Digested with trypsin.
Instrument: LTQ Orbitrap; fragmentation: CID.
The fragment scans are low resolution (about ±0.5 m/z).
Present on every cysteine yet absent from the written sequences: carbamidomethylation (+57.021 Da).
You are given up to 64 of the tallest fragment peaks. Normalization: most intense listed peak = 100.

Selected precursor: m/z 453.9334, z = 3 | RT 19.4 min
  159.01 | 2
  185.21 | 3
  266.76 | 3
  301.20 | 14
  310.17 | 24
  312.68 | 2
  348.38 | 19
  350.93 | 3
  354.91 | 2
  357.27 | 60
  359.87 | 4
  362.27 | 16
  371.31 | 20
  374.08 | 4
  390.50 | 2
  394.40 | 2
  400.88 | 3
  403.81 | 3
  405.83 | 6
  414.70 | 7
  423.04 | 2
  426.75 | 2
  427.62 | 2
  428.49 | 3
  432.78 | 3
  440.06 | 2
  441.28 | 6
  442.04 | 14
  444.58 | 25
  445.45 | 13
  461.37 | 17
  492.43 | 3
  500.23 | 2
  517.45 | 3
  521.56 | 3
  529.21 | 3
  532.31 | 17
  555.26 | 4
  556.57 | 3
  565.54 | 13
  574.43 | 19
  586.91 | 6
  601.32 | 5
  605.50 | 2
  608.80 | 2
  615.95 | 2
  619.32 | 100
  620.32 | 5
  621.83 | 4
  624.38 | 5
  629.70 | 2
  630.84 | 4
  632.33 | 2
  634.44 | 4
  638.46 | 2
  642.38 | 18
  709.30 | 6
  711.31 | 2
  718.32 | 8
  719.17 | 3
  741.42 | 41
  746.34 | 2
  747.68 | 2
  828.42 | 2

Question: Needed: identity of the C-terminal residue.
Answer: Lysine [K].

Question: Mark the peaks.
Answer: a2 at 185.21, y6-H2O²⁺ at 301.20, y6²⁺ at 310.17, y3-NH3 at 357.27, b7-H2O²⁺ at 362.27, b7²⁺ at 371.31, b8²⁺ at 414.70, y5 at 532.31, b5 at 555.26, y11-H2O²⁺ at 565.54, y11²⁺ at 574.43, y6 at 619.32, y6 M+1 at 620.32, b6-H2O at 624.38, y12²⁺ at 630.84, b6 at 642.38, y7 at 718.32, y7 M+1 at 719.17, b7 at 741.42, b8 at 828.42

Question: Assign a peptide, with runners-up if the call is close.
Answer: VLKVDSVSASNLK
Confidence in the match: high

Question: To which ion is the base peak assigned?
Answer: The peak at m/z 619.32 is y6: the last 6 residues (SASNLK), charge 1+.

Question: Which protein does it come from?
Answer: Clostridial hydrophobic W (FXB42_07820, A0A5D0WNU2, Acetobacterium wieringae), residues 255 to 267.